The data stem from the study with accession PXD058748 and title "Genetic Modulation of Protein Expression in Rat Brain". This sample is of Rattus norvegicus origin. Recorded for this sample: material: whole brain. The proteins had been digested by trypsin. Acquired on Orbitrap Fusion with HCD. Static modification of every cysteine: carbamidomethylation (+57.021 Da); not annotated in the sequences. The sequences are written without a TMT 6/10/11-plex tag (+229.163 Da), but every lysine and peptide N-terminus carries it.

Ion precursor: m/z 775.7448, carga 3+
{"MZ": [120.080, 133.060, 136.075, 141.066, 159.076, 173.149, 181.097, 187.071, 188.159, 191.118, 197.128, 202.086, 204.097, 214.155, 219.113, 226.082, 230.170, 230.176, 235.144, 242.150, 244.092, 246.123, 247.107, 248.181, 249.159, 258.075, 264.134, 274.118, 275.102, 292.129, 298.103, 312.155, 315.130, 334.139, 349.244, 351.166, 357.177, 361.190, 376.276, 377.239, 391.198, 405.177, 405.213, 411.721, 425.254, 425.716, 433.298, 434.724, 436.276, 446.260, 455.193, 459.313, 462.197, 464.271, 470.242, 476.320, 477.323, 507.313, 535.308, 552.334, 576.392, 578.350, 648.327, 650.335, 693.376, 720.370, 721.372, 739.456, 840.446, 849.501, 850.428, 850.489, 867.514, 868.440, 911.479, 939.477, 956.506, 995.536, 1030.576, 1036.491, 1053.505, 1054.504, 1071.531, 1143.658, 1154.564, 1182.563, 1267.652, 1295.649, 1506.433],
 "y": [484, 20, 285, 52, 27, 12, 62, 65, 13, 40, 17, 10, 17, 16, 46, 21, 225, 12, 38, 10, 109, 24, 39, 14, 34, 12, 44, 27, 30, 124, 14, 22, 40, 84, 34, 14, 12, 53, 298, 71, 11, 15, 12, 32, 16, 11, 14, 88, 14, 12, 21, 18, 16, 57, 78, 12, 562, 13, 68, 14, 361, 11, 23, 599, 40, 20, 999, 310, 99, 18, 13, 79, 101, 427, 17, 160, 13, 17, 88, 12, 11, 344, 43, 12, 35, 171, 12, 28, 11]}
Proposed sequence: FSADAFADQLYQYVTK (confident, 99%)
Formula: C103[13C]8H163N21[15N]2O31
Monoisotopic mass: 2324.2094 Da
Explained intensity: 88%
Neutral mass: 2324.213 Da
Peak annotations: 376.276: y1; 477.323: y2; 576.392: y3; 739.456: y4; 867.514: y5; 1030.576: y6; 1143.658: y7; 377.239: b1; 464.271: b2; 535.308: b3; 650.335: b4; 721.372: b5; 868.440: b6; 939.477: b7; 1054.504: b8; 1182.563: b9; 1295.649: b10; 459.313: y2-H2O; 849.501: y5-H2O; 850.489: y5-NH3; 425.254: y5-H2O++; 446.260: b2-H2O; 850.428: b6-H2O; 1036.491: b8-H2O; 349.244: a1; 436.276: a2; 507.313: a3; 693.376: a5; 840.446: a6; 911.479: a7; 1154.564: a9; 1267.652: a10; 141.066: internal-SA-H2O; 159.076: internal-SA; 187.071: internal-AD; 191.118: internal-AF-CO; 214.155: internal-QL-CO; 219.113: internal-AF; 242.150: internal-QL; 244.092: internal-DQ; 264.134: internal-YQ-CO; 292.129: internal-YQ; 315.130: internal-ADQ; 334.139: internal-DAF; 357.177: internal-DQL; 391.198: internal-QYV; 405.177: internal-ADAF; 405.213: internal-QLY; 455.193: internal-YQY; 462.197: internal-FADQ; 120.080: imm(F); 136.075: imm(Y); 230.170: whole tag